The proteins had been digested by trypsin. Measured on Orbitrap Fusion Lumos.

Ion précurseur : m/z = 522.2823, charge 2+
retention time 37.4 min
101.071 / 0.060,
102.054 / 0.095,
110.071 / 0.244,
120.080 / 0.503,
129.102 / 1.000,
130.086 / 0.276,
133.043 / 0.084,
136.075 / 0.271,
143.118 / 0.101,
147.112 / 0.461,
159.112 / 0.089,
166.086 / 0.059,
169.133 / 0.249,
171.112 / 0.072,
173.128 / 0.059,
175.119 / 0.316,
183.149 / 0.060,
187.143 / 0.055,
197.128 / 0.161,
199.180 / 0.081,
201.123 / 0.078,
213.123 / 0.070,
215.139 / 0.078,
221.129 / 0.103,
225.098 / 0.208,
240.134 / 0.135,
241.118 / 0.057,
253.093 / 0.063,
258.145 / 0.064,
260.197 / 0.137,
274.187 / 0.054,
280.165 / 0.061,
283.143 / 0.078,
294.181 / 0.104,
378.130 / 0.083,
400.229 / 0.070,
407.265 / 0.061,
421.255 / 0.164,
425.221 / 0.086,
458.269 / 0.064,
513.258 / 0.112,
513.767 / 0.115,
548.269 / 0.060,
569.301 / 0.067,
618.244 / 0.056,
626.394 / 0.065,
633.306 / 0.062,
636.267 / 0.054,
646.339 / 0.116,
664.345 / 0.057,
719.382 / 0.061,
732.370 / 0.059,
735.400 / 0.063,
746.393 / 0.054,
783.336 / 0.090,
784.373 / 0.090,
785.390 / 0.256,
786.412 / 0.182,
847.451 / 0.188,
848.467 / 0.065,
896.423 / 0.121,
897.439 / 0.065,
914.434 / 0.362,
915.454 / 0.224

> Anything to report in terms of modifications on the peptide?
No, none.

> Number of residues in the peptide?
The peptide is 8 residues long.

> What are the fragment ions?
immonium E = 102.054, immonium F = 120.080, y1-H2O = 129.102, y1-NH3 = 130.086, y1 = 147.112, b2-H2O = 240.134, b2-NH3 = 241.118, b2 = 258.145, y2 = 294.181, y3 = 425.221, p-NH3++ = 513.767, b6-H2O = 732.370, y6 = 786.412, b7 = 897.439, y7 = 915.454

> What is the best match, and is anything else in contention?
KEFTIMFK [0.99]